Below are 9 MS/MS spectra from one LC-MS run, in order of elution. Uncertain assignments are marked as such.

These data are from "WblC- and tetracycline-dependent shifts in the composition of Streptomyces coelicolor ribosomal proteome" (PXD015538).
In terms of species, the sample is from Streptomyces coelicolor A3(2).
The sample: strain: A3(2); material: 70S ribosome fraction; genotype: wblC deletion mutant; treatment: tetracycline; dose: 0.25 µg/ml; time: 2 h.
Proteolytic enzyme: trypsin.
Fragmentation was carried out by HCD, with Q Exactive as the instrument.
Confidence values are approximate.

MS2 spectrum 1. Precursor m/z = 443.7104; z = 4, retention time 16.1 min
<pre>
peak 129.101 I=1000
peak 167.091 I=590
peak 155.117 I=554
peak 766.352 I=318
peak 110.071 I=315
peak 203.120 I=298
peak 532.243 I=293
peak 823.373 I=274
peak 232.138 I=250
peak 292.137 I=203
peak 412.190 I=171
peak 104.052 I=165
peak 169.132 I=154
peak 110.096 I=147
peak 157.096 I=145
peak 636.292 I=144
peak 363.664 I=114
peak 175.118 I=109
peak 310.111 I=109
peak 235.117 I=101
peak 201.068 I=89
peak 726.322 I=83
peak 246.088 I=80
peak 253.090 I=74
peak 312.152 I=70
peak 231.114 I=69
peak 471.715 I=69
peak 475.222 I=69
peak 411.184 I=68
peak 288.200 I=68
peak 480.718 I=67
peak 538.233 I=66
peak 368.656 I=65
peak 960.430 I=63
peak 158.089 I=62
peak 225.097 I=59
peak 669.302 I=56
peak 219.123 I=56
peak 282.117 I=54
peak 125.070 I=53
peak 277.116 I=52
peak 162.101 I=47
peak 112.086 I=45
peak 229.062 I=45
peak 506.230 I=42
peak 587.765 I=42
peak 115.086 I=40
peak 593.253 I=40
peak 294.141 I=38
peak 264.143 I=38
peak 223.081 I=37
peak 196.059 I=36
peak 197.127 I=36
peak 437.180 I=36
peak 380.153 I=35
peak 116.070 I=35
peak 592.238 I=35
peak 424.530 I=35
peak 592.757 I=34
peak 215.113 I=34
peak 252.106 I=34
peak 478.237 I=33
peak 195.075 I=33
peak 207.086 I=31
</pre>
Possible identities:
1) GVVMNPVDHPH[Carbamidomethyl]GGGEGR 70%
Observed mass: 1770.812 Da
Fragment ions: 175.118 -> y1; 232.138 -> y2; 475.222 -> y5; 532.243 -> y6; 726.322 -> y7; 363.664 -> y7(2+); 823.373 -> y8; 412.190 -> y8(2+); 960.430 -> y9; 480.718 -> y9(2+); 538.233 -> y10(2+); 587.765 -> y11(2+); 636.292 -> y12(2+); 424.530 -> y12(3+); 157.096 -> b2; 158.089 -> y1-NH3; 215.113 -> y2-NH3; 471.715 -> y9-H2O(2+); 669.302 -> b13-NH3(2+); 129.101 -> a2; 169.132 -> internal-PV-CO; 197.127 -> internal-PV; 203.120 -> internal-VM-CO; 225.097 -> internal-DH-CO; 231.114 -> internal-VM; 235.117 -> internal-HP; 246.088 -> internal-MN; 252.106 -> internal-H[Carbamidomethyl]G; 253.090 -> internal-DH; 264.143 -> internal-PH[Carbamidomethyl]-CO; 292.137 -> internal-PH[Carbamidomethyl]; 312.152 -> internal-PVD; 592.238 -> internal-PH[Carbamidomethyl]GGGE; 104.052 -> imm M; 110.071 -> imm H; 112.086 -> imm R-NH3

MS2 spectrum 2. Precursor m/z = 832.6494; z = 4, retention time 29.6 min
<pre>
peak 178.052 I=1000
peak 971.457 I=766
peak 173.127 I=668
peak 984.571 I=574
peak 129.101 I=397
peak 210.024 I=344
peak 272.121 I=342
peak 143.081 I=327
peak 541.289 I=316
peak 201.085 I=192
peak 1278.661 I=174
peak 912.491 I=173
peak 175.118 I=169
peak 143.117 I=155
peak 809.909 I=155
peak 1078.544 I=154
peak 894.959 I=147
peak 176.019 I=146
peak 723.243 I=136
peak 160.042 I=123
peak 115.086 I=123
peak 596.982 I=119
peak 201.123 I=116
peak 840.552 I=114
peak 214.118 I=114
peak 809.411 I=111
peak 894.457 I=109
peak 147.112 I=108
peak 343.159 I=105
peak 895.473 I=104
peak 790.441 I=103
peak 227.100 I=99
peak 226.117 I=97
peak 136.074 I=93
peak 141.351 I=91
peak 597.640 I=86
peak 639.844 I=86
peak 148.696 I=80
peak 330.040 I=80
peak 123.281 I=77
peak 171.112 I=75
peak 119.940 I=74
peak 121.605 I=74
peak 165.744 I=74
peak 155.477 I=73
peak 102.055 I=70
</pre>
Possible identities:
1) AAAEAAAEAAGAETAKPAEESVGAAPEEQSAASRR as its M+2 isotope 60%
Observed mass: 3326.568 Da (M+2 peak)
Fragment ions: 175.118 -> y1; 971.457 -> y19(2+); 143.081 -> b2; 214.118 -> b3; 343.159 -> b4; 115.086 -> a2; 102.055 -> imm E

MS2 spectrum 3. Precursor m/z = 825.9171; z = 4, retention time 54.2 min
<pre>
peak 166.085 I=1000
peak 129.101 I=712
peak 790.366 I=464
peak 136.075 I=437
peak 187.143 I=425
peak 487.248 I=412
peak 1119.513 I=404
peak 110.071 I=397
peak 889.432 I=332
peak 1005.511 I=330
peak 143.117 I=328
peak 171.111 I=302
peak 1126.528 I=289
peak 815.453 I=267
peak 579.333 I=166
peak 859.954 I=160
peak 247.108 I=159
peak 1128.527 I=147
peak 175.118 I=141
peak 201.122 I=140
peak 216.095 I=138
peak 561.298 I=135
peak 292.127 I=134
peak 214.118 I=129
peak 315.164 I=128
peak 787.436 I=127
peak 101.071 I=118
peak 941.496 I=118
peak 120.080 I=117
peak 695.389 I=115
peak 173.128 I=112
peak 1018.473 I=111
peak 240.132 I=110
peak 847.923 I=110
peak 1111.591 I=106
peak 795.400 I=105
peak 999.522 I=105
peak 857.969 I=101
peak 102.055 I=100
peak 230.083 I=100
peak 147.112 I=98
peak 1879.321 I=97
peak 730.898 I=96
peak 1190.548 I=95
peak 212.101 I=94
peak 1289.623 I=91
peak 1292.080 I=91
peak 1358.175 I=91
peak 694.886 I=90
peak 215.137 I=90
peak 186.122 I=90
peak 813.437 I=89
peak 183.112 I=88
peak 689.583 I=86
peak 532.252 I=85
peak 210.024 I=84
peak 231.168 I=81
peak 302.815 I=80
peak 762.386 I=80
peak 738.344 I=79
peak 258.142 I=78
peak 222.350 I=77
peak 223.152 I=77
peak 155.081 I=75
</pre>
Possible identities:
1) KTNVIAGEAGGITQHIGAYQVATEVNDEERK as its M+2 isotope 90%
Protein match: Translation initiation factor IF-2 (infB, Q8CJQ8)
Residues: 550-580
Observed mass: 3299.639 Da (M+2 peak)
Fragment ions: 147.112 -> y1; 561.298 -> y4; 790.366 -> y6; 889.432 -> y7; 1018.473 -> y8; 1119.513 -> y9; 1190.548 -> y10; 1289.623 -> y11; 813.437 -> b8; 941.496 -> b10; 1111.591 -> b12; 859.954 -> b18(2+); 1005.511 -> b20(2+); 129.101 -> y1-H2O; 292.127 -> internal-GAY; 315.164 -> internal-TNV; 101.071 -> imm Q; 102.055 -> imm E; 110.071 -> imm H; 136.075 -> imm Y

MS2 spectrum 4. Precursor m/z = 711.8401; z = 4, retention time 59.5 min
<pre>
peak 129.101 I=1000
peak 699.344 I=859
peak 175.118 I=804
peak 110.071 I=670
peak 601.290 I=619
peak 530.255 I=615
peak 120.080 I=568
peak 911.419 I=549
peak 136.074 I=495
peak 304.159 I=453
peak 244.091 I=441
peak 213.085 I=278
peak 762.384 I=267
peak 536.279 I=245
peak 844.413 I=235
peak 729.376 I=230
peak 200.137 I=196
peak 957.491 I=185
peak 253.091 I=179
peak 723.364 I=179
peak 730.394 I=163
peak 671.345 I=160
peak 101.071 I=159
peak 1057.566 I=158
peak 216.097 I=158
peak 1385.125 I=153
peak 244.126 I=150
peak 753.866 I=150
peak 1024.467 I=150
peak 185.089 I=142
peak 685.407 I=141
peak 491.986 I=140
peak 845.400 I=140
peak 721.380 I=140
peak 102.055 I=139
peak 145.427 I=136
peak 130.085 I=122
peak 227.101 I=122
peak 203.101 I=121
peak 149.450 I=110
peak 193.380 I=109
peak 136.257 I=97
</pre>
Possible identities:
1) VLHDAYPDINEASAFDQIDKAPEER as its M+1 isotope 90%
Protein match: Elongation factor Tu-1 (tuf1, P40174)
Residues: 35-59
Observed mass: 2843.331 Da (M+1 peak)
Fragment ions: 175.118 -> y1; 304.159 -> y2; 530.255 -> y4; 601.290 -> y5; 729.376 -> y6; 844.413 -> y7; 957.491 -> y8; 1024.467 -> y18(2+); 536.279 -> b5; 699.344 -> b6; 911.419 -> b8; 671.345 -> a6; 185.089 -> internal-PD-CO; 200.137 -> internal-KA; 213.085 -> internal-PD; 216.097 -> internal-NE-CO; 227.101 -> internal-PE; 244.091 -> internal-NE; 244.126 -> internal-DK; 253.091 -> internal-HD; 101.071 -> imm Q; 102.055 -> imm E; 110.071 -> imm H; 120.080 -> imm F; 136.074 -> imm Y

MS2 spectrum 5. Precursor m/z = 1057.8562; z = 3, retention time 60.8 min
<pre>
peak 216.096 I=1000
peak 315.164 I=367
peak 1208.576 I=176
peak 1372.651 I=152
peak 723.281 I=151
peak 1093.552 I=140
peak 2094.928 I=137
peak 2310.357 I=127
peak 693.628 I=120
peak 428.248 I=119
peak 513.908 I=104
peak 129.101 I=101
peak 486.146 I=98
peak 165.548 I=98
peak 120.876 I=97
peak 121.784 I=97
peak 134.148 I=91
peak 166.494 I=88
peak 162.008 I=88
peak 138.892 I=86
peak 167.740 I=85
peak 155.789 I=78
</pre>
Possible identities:
1) TNVIAGEAGGITQHIGAYQVATEVN[Deamidated]DEERK 30%
2) TNVIAGEAGGITQHIGAYQVATEVNDEERK as its M+1 isotope 10%
3) TNVIAGEAGGITQ[Deamidated]HIGAYQVATEVNDEERK 10%
4) TNVIAGEAGGITQHIGAYQ[Deamidated]VATEVNDEERK 10%
The 1 Da shift has two readings: isotope or deamidation.
Observed mass: 3170.547 Da
Fragment ions for the first candidate: 1208.576 -> y22(2+); 1372.651 -> y26(2+); 216.096 -> b2; 315.164 -> b3; 428.248 -> b4; 129.101 -> y1-H2O

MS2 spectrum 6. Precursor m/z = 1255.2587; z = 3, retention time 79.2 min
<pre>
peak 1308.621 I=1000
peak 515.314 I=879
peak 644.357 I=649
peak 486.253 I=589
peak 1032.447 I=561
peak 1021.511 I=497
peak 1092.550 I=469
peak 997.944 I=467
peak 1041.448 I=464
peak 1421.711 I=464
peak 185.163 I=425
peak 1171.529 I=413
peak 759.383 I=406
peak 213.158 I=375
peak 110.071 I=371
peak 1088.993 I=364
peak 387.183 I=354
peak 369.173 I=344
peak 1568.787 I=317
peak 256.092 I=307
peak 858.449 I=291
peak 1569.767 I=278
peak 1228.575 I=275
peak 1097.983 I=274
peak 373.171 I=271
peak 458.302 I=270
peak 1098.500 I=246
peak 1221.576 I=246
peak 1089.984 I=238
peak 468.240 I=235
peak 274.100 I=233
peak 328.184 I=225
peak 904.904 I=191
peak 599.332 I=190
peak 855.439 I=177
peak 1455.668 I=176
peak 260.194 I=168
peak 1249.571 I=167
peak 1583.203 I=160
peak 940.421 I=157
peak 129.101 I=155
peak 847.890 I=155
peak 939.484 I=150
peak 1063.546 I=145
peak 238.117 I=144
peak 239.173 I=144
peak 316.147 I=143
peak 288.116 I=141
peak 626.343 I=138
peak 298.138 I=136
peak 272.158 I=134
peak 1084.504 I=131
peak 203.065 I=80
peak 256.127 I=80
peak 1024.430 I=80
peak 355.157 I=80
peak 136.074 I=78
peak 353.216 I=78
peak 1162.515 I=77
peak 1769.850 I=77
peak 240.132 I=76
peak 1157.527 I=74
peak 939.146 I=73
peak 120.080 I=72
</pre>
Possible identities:
1) VLDSAIANAAHNYDHTDADSLFISEAYVDEGPTLK as its M+1 isotope 99%
Protein match: Large ribosomal subunit protein uL22 (rplV, Q9L0D5)
Residues: 50-84
Observed mass: 3762.754 Da (M+1 peak)
Fragment ions: 260.194 -> y2; 515.314 -> y5; 644.357 -> y6; 759.383 -> y7; 858.449 -> y8; 1021.511 -> y9; 1092.550 -> y10; 1221.576 -> y11; 1308.621 -> y12; 1421.711 -> y13; 1568.787 -> y14; 213.158 -> b2; 328.184 -> b3; 486.253 -> b5; 599.332 -> b6; 855.439 -> b9; 1063.546 -> b11; 1455.668 -> b14; 904.904 -> b17(2+); 940.421 -> b18(2+); 997.944 -> b19(2+); 1041.448 -> b20(2+); 1097.983 -> b21(2+); 1171.529 -> b22(2+); 129.101 -> y1-H2O; 626.343 -> y6-H2O; 468.240 -> b5-H2O; 1032.447 -> b20-H2O(2+); 1088.993 -> b21-H2O(2+); 1162.515 -> b22-H2O(2+); 185.163 -> a2; 203.065 -> internal-DS; 238.117 -> internal-GPT-H2O; 256.092 -> internal-DSA-H2O; 256.127 -> internal-GPT; 272.158 -> internal-SAI; 274.100 -> internal-DSA; 288.116 -> internal-TDA; 298.138 -> internal-LDS-H2O; 316.147 -> internal-LDS; 387.183 -> internal-LDSA; 110.071 -> imm H; 120.080 -> imm F; 136.074 -> imm Y

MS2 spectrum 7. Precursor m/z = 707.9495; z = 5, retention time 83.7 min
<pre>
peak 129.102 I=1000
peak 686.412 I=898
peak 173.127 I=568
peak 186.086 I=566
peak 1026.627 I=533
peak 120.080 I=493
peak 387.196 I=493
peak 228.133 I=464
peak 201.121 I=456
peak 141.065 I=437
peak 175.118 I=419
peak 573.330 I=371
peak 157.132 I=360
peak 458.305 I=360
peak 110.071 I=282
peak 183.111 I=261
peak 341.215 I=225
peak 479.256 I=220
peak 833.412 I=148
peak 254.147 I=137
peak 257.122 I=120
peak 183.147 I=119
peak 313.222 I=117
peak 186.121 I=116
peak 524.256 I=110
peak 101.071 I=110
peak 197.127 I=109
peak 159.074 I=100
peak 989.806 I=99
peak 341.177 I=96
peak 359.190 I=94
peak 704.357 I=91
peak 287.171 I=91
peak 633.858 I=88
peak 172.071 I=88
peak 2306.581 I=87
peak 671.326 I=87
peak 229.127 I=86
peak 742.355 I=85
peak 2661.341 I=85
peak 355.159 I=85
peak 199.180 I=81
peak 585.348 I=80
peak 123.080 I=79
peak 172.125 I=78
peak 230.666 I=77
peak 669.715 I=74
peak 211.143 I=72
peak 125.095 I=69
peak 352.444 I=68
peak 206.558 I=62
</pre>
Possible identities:
1) GGAALSIASVTGKPIMFASNGEKLDDFDAFHPDR as its M+1 isotope 55%
Observed mass: 3534.711 Da (M+1 peak)
Fragment ions: 175.118 -> y1; 387.196 -> y3; 524.256 -> y4; 671.326 -> y5; 742.355 -> y6; 186.086 -> b3; 257.122 -> b4; 2661.341 -> b27-NH3; 229.127 -> a4; 287.171 -> internal-TGK; 359.190 -> internal-SIAS; 110.071 -> imm H; 120.080 -> imm F

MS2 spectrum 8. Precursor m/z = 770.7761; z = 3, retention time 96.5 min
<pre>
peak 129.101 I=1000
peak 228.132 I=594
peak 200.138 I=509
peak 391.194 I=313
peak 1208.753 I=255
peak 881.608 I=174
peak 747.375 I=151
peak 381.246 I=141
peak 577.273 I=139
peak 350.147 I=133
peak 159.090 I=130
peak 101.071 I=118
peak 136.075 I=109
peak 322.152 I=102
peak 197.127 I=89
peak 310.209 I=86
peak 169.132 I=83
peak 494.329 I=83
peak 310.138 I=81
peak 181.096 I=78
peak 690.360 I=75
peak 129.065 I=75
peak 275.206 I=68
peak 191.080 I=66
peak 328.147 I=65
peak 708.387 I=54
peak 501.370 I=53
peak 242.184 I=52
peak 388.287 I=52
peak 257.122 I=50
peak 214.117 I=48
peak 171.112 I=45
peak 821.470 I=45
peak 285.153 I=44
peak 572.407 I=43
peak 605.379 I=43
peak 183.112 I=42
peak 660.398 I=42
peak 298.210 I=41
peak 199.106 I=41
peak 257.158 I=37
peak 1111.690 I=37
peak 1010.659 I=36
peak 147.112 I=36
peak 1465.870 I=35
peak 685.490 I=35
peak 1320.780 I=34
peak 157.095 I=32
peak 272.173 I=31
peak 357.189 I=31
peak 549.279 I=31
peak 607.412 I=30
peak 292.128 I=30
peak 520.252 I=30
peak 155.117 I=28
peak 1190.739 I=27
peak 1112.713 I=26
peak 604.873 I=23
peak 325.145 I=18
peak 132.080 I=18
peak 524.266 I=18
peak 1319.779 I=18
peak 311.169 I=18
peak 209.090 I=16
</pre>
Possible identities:
1) [Carbamidomethyl]-VAYWLGVGAQPTEPVLAILKK 90%
Protein match: Small ribosomal subunit protein bS16 (rpsP, O69879)
Residues: 56-76
Observed mass: 2309.306 Da
Fragment ions: 147.112 -> y1; 275.206 -> y2; 388.287 -> y3; 501.370 -> y4; 572.407 -> y5; 685.490 -> y6; 881.608 -> y8; 1010.659 -> y9; 1111.690 -> y10; 1208.753 -> y11; 604.873 -> y11(2+); 157.095 -> b1; 228.132 -> b2; 391.194 -> b3; 577.273 -> b4; 690.360 -> b5; 747.375 -> b6; 1190.739 -> y11-H2O; 1319.779 -> y12-NH3; 660.398 -> y12-NH3(2+); 129.101 -> a1; 200.138 -> a2; 549.279 -> a4; 129.065 -> internal-GA; 169.132 -> internal-PV-CO; 171.112 -> internal-LG; 181.096 -> internal-PT-H2O; 197.127 -> internal-PV; 199.106 -> internal-PT; 214.117 -> internal-GVG; 242.184 -> internal-LK; 257.122 -> internal-GAQ; 285.153 -> internal-GVGA; 298.210 -> internal-LAI; 310.138 -> internal-PTE-H2O; 310.209 -> internal-PVL; 322.152 -> internal-YW-CO; 328.147 -> internal-PTE; 350.147 -> internal-YW; 357.189 -> internal-WLG; 381.246 -> internal-PVLA; 494.329 -> internal-PVLAI; 520.252 -> internal-YWLG; 524.266 -> internal-PTEPV; 607.412 -> internal-PVLAIL; 101.071 -> imm Q; 136.075 -> imm Y; 159.090 -> imm W

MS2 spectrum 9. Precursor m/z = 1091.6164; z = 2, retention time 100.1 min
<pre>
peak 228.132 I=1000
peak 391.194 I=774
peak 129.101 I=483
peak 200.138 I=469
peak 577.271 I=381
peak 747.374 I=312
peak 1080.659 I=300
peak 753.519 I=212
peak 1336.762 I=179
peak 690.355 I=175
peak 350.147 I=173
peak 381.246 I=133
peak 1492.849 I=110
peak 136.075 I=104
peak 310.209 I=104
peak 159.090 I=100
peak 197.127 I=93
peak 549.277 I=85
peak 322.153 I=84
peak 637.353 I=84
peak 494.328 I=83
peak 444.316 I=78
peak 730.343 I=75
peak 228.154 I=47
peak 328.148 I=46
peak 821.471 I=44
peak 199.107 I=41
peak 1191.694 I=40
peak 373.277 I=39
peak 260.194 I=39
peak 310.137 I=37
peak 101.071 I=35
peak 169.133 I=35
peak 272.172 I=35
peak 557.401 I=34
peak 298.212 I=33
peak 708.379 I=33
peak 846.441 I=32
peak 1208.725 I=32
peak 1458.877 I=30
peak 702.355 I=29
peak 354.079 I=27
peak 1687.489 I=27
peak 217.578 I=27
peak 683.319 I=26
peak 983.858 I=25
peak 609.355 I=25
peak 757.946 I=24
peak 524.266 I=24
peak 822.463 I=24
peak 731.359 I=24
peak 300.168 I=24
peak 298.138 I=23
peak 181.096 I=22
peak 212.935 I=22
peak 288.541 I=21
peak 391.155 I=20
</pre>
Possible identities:
1) [Carbamidomethyl]-VAYWLGVGAQPTEPVLAILK 75%
Observed mass: 2181.218 Da
Fragment ions: 260.194 -> y2; 373.277 -> y3; 444.316 -> y4; 557.401 -> y5; 753.519 -> y7; 1080.659 -> y10; 1208.725 -> y11; 1336.762 -> y13; 1492.849 -> y15; 228.132 -> b2; 391.194 -> b3; 577.271 -> b4; 690.355 -> b5; 747.374 -> b6; 846.441 -> b7; 1191.694 -> y11-NH3; 129.101 -> a1; 200.138 -> a2; 549.277 -> a4; 169.133 -> internal-PV-CO; 181.096 -> internal-PT-H2O; 197.127 -> internal-PV; 199.107 -> internal-PT; 272.172 -> internal-WL-CO; 298.212 -> internal-LAI; 300.168 -> internal-WL; 310.137 -> internal-PTE-H2O; 310.209 -> internal-PVL; 322.153 -> internal-YW-CO; 328.148 -> internal-PTE; 350.147 -> internal-YW; 381.246 -> internal-PVLA; 494.328 -> internal-PVLAI; 524.266 -> internal-PTEPV; 637.353 -> internal-PTEPVL; 101.071 -> imm Q; 136.075 -> imm Y; 159.090 -> imm W